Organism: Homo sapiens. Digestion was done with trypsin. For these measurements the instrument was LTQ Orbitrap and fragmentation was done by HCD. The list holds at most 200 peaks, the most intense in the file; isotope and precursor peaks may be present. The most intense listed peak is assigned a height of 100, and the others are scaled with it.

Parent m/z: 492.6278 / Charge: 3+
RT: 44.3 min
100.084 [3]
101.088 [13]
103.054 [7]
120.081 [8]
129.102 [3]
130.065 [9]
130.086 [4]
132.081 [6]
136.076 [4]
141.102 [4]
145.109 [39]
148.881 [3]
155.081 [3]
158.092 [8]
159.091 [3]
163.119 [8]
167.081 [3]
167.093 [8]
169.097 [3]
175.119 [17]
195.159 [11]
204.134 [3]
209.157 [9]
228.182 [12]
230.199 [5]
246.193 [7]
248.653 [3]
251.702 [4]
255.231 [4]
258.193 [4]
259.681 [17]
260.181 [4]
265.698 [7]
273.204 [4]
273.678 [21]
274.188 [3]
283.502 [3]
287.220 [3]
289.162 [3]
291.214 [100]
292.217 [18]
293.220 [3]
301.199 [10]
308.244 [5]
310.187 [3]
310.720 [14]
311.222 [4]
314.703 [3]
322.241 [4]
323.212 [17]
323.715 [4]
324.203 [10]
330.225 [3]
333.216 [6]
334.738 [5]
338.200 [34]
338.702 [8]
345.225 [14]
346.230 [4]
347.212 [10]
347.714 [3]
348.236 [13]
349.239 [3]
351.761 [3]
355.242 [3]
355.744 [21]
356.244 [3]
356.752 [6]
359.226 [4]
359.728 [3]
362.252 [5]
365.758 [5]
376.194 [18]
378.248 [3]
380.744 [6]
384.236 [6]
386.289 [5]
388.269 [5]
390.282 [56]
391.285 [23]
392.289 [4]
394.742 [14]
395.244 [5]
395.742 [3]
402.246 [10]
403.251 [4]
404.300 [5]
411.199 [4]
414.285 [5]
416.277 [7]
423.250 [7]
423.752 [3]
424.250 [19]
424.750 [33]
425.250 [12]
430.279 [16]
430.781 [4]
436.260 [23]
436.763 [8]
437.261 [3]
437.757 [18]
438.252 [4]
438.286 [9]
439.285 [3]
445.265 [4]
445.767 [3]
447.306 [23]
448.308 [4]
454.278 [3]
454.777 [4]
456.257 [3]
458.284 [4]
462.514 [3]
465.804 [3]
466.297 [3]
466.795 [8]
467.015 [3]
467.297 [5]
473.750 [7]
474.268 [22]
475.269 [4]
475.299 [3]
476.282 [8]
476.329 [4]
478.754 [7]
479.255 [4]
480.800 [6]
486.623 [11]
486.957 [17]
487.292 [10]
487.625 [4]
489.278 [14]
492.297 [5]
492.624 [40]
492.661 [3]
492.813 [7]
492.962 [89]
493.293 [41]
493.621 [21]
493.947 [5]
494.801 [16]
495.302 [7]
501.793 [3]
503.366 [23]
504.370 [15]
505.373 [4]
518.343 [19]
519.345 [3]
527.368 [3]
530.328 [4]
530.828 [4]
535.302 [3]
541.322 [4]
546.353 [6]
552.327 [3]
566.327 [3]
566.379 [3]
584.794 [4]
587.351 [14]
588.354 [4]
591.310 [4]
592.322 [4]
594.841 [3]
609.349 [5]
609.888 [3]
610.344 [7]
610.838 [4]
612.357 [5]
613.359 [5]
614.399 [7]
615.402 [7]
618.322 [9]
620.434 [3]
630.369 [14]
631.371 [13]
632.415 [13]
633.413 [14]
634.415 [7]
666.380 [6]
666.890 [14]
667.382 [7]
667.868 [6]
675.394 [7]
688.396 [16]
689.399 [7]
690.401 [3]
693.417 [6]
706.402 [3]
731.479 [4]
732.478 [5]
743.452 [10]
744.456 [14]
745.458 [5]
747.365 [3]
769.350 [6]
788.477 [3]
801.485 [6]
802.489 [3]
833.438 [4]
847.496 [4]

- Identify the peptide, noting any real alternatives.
  [+144.1021]-K[+144.1021]EELTLEGIR
Probability: 99%

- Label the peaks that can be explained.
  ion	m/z
whole tag	145.109
y1-17	158.092
y1	175.119
b1^2+	209.157
b2^2+	273.678
b3^2+	338.200
b3^2+ iso1	338.702
y3	345.225
y3 iso1	346.230
b4^2+	394.742
b4^2+ iso1	395.244
b4^2+ iso2	395.742
b5-18^2+	436.260
b5-18^2+ iso1	436.763
b5-18^2+ iso2	437.261
b5^2+	445.265
b5^2+ iso1	445.767
y4-18	456.257
y4	474.268
y4 iso1	475.269
prec-18^3+	486.623
prec-17^3+	486.957
prec-17^3+ iso1	487.292
prec-17^3+ iso2	487.625
prec^3+	492.624
b2	546.353
b7^2+	566.327
y5	587.351
y5 iso1	588.354
b8^2+	594.841
b3	675.394
y6	688.396
y6 iso1	689.399
y6 iso2	690.401
b4	788.477
y7	801.485
y7 iso1	802.489

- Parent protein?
  Eukaryotic initiation factor 4A-I (EIF4A1, P60842), residues 238 to 247.

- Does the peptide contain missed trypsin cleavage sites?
  missed=1; after K1.

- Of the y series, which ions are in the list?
  y1, y3, y4, y5, y6 and y7.

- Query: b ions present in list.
  b1, b2, b3, b4, b5, b7 and b8.